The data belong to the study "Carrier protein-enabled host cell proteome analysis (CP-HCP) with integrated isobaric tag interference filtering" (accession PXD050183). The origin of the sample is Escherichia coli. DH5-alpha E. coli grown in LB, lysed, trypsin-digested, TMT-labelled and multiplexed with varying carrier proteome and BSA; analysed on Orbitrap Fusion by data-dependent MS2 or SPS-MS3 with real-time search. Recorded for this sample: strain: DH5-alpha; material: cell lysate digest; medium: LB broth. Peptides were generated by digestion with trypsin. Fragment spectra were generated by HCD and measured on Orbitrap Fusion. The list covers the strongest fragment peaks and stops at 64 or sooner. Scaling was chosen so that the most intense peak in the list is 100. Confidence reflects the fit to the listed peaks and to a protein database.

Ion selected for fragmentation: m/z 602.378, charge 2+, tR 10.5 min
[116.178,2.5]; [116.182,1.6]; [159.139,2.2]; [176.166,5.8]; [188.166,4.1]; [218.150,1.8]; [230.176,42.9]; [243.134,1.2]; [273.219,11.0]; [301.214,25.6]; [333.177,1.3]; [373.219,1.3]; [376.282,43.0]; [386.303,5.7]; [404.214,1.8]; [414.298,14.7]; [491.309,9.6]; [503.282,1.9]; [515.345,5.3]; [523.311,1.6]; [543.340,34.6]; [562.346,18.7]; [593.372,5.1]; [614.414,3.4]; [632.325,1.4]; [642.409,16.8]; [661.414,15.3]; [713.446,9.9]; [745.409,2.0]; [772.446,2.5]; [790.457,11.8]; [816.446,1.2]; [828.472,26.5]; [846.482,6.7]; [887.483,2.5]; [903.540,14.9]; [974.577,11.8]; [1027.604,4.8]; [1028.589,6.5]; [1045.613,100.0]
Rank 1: [+229.1629]-ALEVADK[+229.1629]
Confidence: 99%
Share of listed intensity explained: 57%
Bonds covered: 6 of 6
Taxon: Escherichia coli
Neutral mass: 1202.741 Da
Order not shown by the fragments: none
Identified fragments: 243.13 internal LE, 273.22 a1, 301.21 b1, 376.28 y1, 386.30 a2, 414.30 b2, 491.31 y2, 515.35 a3, 543.34 b3, 562.35 y3, 593.37 p-H2O++, 614.41 a4, 642.41 b4, 661.41 y4, 713.45 b5, 772.45 y5-H2O, 790.46 y5, 828.47 b6, 903.54 y6